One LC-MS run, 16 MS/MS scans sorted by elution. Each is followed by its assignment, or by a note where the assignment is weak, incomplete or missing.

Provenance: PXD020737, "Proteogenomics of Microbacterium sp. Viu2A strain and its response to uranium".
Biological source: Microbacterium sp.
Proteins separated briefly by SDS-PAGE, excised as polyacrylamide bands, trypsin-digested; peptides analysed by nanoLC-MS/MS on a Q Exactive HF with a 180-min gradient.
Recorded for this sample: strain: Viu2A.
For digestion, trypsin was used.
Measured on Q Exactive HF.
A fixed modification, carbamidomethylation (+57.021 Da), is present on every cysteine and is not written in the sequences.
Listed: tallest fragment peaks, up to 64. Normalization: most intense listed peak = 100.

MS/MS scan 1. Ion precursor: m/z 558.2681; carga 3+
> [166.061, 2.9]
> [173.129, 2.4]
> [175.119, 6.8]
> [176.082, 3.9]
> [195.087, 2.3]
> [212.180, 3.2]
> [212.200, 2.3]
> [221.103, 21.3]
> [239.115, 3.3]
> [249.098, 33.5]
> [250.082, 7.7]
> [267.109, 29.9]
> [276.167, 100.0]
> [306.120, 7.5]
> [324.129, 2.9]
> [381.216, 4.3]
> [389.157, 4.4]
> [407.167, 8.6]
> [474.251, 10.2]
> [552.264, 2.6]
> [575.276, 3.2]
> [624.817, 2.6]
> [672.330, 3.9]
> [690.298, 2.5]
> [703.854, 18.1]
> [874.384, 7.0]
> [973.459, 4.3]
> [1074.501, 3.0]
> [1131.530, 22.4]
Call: EHGTVSDADTIRDTR 99%
Modifications: none | Measured neutral mass: 1671.782 Da
Matched peaks:
175.119	y1
195.087	int. HG
239.115	a2
249.098	b2-H2O
267.109	b2
276.167	y2
306.120	b3-H2O
324.129	b3
381.216	y6^2
407.167	b4-H2O
474.251	y8^2
552.264	parent-H2O^3
575.276	y10^2
624.817	y11^2
703.854	y13^2
1131.530	y10-H2O

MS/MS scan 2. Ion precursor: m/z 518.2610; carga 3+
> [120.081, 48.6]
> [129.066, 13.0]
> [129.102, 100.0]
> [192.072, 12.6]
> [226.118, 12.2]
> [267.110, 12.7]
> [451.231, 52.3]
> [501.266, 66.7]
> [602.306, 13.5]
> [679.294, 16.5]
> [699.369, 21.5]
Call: HEAIFQQPTPGAEK 90%
Modifications: none | Measured neutral mass: 1551.761 Da
Matched peaks:
120.081	immonium F
129.066	int. GA
129.102	y1-H2O
226.118	b4^2
267.110	b2
451.231	b4
501.266	y5
602.306	y6
699.369	y7

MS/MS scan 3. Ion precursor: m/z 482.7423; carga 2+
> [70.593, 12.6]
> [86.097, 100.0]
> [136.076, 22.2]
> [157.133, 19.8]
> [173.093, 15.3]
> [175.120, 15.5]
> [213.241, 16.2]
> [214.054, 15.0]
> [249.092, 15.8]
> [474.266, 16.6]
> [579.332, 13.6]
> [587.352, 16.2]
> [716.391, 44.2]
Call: M(ox)TVELAER 90%
Modifications: oxidation on M1 | Measured neutral mass: 963.470 Da
Matched peaks:
86.097	immonium L/I
175.120	y1
249.092	b2
716.391	y6

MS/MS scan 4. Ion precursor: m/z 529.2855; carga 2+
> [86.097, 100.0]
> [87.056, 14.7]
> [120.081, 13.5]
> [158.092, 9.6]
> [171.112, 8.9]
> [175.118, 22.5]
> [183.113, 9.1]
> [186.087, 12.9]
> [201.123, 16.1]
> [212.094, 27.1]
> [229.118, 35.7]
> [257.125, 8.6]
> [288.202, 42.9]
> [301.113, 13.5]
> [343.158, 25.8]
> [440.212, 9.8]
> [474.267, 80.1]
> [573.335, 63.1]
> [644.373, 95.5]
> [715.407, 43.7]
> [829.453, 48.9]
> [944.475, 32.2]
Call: LDNAAVGELR 99%
Modifications: none | Measured neutral mass: 1056.556 Da
Matched peaks:
86.097	immonium L/I
87.056	immonium N
158.092	y1-NH3
171.112	int. AV
175.118	y1
186.087	int. NA
201.123	a2
229.118	b2
257.125	int. NAA
288.202	y2
301.113	int. DNA
343.158	b3
474.267	y4
573.335	y5
644.373	y6
715.407	y7
829.453	y8
944.475	y9

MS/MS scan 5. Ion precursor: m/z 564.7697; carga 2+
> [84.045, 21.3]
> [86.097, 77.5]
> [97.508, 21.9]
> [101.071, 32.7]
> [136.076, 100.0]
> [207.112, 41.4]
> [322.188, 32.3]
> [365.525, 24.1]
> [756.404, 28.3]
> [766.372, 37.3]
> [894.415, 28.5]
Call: YAQTVDEFR 90%
Modifications: none | Measured neutral mass: 1127.525 Da
Matched peaks:
84.045	immonium E-H2O
101.071	immonium Q
136.076	immonium Y
207.112	a2
322.188	y2
766.372	y6
894.415	y7

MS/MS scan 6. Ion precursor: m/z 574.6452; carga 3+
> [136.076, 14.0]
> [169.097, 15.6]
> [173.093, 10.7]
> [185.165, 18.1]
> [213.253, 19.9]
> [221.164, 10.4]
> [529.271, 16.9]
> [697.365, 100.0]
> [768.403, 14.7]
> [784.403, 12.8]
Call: VLAGATEAAAVAPAPAGER 60%
Measured neutral mass: 1720.914 Da
Matched peaks:
169.097	int. AP
173.093	int. AT
185.165	a2
529.271	y5
697.365	y7
768.403	y8

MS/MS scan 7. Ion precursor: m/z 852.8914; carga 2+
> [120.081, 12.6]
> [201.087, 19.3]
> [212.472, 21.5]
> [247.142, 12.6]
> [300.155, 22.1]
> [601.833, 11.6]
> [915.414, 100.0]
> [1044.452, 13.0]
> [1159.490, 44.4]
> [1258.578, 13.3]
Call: EAVFVDEPGPSSDEAR 90%
Modifications: none | Measured neutral mass: 1703.768 Da
Matched peaks:
120.081	immonium F
201.087	b2
247.142	int. VF
300.155	b3
915.414	y9
1044.452	y10
1159.490	y11

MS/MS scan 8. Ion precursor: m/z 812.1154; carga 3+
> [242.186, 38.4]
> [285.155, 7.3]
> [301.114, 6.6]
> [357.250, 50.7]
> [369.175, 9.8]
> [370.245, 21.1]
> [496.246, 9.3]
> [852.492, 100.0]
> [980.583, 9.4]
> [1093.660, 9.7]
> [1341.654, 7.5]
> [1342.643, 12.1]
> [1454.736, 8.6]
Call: LKQGDIVESGAGADIKPGNNLPLK 90%
Modifications: none | Measured neutral mass: 2433.324 Da
Matched peaks:
242.186	b2
301.114	int. QGD
357.250	y3
370.245	b3
496.246	int. PGNNL
852.492	y8
980.583	y9
1093.660	y10
1341.654	b14
1454.736	b15

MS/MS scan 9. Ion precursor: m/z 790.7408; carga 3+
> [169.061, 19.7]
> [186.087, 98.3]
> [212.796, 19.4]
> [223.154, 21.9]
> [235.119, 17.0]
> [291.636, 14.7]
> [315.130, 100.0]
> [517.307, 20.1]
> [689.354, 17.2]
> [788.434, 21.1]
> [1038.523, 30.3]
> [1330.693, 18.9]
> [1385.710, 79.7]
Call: NAEIGEGSKVPHLSYVGDATIGR 90%
Modifications: none | Measured neutral mass: 2369.201 Da
Matched peaks:
169.061	b2-NH3
186.087	b2
235.119	int. PH
315.130	b3
517.307	y5
689.354	y7
788.434	y8
1038.523	y10
1385.710	y13

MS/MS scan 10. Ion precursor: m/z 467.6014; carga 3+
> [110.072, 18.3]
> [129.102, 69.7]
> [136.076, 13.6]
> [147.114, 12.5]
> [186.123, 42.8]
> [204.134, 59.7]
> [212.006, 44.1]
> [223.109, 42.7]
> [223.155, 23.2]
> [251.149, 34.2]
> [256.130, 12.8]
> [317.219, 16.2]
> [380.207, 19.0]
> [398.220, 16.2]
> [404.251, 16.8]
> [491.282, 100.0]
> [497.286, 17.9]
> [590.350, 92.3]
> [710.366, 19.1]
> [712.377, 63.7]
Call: HIFVTGGVVSSLGK 99%
Modifications: none | Measured neutral mass: 1399.782 Da
Matched peaks:
110.072	immonium H
129.102	y1-H2O
147.114	y1
186.123	y2-H2O
204.134	y2
223.155	a2
251.149	b2
317.219	y3
380.207	b3-H2O
398.220	b3
404.251	y4
491.282	y5
497.286	b4
590.350	y6
712.377	b7

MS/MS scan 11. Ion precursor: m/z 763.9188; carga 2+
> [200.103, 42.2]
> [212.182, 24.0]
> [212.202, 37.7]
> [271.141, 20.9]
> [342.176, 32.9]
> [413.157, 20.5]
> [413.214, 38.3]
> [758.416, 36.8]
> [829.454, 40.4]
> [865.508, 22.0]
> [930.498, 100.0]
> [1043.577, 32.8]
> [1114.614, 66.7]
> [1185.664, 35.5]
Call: GAAAAAALTAVQEVQR 99%
Modifications: none | Measured neutral mass: 1525.823 Da
Matched peaks:
200.103	b3
271.141	b4
342.176	b5
413.214	b6
758.416	y6
829.454	y7
930.498	y8
1043.577	y9
1114.614	y10
1185.664	y11

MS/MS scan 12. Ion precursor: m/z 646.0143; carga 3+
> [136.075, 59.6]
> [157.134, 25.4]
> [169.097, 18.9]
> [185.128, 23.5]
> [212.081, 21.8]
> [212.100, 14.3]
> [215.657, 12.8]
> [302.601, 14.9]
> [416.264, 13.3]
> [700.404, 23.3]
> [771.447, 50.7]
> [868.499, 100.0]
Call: ALGYTNITYAPAGQVIQR 90%
Modifications: none | Measured neutral mass: 1935.021 Da
Matched peaks:
136.075	immonium Y
157.134	a2
169.097	int. AP
185.128	b2
416.264	y3
700.404	y6
771.447	y7
868.499	y8

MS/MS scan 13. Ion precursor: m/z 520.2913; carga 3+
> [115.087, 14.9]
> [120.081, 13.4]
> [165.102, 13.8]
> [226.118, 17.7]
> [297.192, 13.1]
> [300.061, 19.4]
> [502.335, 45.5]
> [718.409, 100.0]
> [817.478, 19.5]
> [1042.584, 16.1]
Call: AAVFQPGAVSETLIR 90%
Modifications: none | Measured neutral mass: 1557.852 Da
Matched peaks:
115.087	a2
120.081	immonium F
226.118	int. QP
502.335	y4
718.409	y6
817.478	y7
1042.584	y10

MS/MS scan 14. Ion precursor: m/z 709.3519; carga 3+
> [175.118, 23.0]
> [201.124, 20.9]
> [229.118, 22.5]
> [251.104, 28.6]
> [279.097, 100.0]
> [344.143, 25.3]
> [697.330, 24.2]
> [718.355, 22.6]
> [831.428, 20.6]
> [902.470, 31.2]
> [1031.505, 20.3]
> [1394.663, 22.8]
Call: YDVELIGASFEAINKGEDR 90%
Modifications: none | Measured neutral mass: 2125.034 Da
Matched peaks:
175.118	y1
201.124	int. VE-CO
229.118	int. VE
251.104	a2
279.097	b2
344.143	int. DVE
697.330	y13^2
718.355	y6
831.428	y7
902.470	y8
1031.505	y9

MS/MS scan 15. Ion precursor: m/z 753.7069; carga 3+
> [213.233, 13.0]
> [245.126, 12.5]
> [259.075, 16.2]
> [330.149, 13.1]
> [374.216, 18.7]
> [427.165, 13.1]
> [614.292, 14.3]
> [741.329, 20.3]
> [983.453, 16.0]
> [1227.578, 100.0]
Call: QM(ox)VSVATSLVPFLEHDDAQR 90%
Modifications: oxidation on M2 | Measured neutral mass: 2258.099 Da
Matched peaks:
245.126	y4^2
259.075	b2-NH3
374.216	y3
614.292	y10^2
741.329	y6
983.453	y8
1227.578	y10

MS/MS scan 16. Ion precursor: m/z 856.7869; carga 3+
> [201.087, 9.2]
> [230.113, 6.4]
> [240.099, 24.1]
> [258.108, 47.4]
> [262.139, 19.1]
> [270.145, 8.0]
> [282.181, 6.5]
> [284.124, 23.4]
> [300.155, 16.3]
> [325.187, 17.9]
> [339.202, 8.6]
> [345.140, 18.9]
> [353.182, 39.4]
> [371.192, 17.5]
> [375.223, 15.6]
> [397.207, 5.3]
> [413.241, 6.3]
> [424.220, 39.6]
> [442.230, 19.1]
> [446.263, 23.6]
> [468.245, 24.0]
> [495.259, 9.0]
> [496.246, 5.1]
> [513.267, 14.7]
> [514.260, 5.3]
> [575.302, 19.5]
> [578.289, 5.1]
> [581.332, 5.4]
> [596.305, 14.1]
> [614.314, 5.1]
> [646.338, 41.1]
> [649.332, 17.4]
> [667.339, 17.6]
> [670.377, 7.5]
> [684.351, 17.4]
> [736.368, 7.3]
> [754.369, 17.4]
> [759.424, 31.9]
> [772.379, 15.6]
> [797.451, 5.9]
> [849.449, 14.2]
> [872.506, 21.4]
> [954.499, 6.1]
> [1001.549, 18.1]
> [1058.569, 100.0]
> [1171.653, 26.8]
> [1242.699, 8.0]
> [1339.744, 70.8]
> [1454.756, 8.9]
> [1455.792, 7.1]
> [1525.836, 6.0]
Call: EQIAATASISAADPAIGELIAEAIDK 99%
Modifications: none | Measured neutral mass: 2567.339 Da
Matched peaks:
201.087	int. AE
230.113	a2
240.099	b2-H2O
258.108	b2
262.139	y2
282.181	int. PAI
284.124	int. ADP
300.155	int. IGE
339.202	int. PAIG
345.140	int. SAAD
353.182	b3-H2O
371.192	b3
375.223	y3
397.207	int. DPAI
413.241	int. IGEL
424.220	b4-H2O
442.230	b4
446.263	y4
468.245	int. PAIGE
495.259	b5-H2O
513.267	b5
575.302	y5
581.332	int. PAIGEL
596.305	b6-H2O
614.314	b6
646.338	y6
667.339	b7-H2O
670.377	y13^2
754.369	b8-H2O
759.424	y7
772.379	b8
872.506	y8
1001.549	y9
1058.569	y10
1171.653	y11
1242.699	y12
1339.744	y13